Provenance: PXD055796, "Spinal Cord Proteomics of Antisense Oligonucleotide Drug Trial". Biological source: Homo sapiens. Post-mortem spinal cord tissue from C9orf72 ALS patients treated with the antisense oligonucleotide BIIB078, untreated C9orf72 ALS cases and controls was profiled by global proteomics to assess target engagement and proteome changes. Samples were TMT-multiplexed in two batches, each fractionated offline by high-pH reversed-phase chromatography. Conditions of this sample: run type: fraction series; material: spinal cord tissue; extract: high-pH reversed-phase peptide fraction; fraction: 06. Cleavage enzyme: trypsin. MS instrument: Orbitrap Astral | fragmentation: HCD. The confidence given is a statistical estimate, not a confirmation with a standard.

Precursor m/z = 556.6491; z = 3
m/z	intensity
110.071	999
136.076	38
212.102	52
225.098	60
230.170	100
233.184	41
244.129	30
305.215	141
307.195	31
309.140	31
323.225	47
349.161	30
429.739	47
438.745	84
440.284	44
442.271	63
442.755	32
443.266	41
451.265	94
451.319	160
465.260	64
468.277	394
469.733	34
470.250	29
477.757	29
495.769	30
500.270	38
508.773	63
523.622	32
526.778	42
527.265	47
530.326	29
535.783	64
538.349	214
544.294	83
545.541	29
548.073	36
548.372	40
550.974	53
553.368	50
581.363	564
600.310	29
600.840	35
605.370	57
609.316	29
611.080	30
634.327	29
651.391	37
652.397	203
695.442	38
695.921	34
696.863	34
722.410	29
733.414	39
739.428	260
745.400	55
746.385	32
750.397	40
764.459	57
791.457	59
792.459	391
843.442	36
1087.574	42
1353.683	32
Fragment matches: [(110.071, "H immonium"), (581.363, "b(2)"), (468.277, "b(1)"), (792.459, "b(4)"), (739.428, "y(4)"), (538.349, "y(2)"), (652.397, "y(3)"), (451.319, "y(1)"), (305.215, "tag ion"), (438.745, "y(5)^2+"), (544.294, "y(7)^2+"), (465.260, "b(5)^2+"), (535.783, "y(7)-NH3^2+"), (508.773, "b(6)^2+"), (225.098, "int(HS)"), (764.459, "a(4)"), (550.974, "prec-NH3^3+"), (212.102, "int(PN)"), (553.368, "a(2)"), (429.739, "y(5)-H2O^2+"), (440.284, "a(1)"), (1087.574, "y(7)"), (500.270, "b(6)-NH3^2+"), (136.076, "Y immonium"), (600.840, "y(8)^2+"), (495.769, "y(6)^2+"), (349.161, "int(PNH)"), (609.316, "b(8)^2+"), (600.310, "b(8)-H2O^2+"), (722.410, "y(4)-NH3")]
Putative peptide: (+304.21)-YIPNHSNSK(+304.21), probability 0.99
Modifications: a TMTpro tag on the N-terminus and a TMTpro tag on K9; Precursor mass error: -2.0 ppm; Share of listed intensity explained: 76%; Bonds covered: 8 of 8; From protein: Microtubule-associated protein 1B (MAP1B, P46821); Protein positions: 2362-2370; Measured neutral mass: 1666.925 Da; Termini: one end was not made by the enzyme